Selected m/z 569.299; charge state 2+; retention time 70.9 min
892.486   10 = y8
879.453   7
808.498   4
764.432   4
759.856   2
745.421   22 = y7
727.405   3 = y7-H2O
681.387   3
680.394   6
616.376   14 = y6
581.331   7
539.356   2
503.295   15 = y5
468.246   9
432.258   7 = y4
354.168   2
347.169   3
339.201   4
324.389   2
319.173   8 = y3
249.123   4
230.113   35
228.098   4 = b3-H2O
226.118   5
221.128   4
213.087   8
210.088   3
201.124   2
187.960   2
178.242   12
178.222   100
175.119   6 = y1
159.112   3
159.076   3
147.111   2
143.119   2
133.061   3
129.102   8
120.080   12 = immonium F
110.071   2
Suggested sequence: GSTFELAIGSR
Reliability: 99%
Backbone bonds with an ion: 7 of 10 | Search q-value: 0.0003 | Precursor neutral mass: 1136.583 Da

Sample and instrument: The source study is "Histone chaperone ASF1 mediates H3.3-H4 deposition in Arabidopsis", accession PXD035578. This sample is of Arabidopsis thaliana origin. Sample details: strain: Col-0; method: IP-MS, 140 min gradient, Orbitrap. Protein digestion was performed with trypsin. How were the ions fragmented? By HCD.